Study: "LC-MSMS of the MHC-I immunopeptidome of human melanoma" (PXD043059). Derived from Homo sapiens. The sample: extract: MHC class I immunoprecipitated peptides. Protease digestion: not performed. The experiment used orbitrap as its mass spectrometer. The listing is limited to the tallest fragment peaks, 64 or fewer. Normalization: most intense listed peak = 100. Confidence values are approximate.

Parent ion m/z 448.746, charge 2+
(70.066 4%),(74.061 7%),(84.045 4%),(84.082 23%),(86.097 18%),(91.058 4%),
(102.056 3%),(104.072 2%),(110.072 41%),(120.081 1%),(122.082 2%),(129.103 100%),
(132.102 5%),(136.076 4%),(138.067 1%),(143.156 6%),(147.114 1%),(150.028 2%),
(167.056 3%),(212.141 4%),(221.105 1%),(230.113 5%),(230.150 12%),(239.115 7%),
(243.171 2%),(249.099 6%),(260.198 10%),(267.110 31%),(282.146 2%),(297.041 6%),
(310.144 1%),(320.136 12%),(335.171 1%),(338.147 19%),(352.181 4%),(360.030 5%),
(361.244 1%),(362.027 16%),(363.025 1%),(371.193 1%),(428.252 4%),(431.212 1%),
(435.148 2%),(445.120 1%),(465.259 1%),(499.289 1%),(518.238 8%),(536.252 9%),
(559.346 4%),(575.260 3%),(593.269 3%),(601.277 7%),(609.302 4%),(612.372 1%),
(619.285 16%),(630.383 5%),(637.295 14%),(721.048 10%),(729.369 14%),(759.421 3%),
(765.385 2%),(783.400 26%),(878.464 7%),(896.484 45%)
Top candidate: HEAPTTKI - 99%
Molecular formula: C39H65N11O13
Cleavages seen: 6 of 7
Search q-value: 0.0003
Protein: Zinc finger protein 808 (ZNF808, Q8N4W9)
Protein positions: 125-132
Taxon: Homo sapiens
Observed mass: 895.477 Da
Peaks accounted for: {"parent": 896.484, "immonium H": 110.072, "b2": 267.110, "immonium K-NH3": 84.082, "b3": 338.147, "immonium L/I": 86.097, "b6-H2O": 619.285, "b6": 637.295, "b3-H2O": 320.136, "y2": 260.198, "b5": 536.252, "b5-H2O": 518.238, "a2": 239.115, "immonium T": 74.061, "b2-H2O": 249.099, "y1": 132.102, "y6": 630.383, "y5": 559.346, "immonium E-H2O": 84.045, "immonium P": 70.066, "internal-PTTK": 428.252, "a6": 609.302, "y7": 759.421, "immonium E": 102.056, "y2-NH3": 243.171, "b7": 765.385, "y3": 361.244, "internal-APTT": 371.193, "b6-H2O++": 310.144, "y6-H2O": 612.372}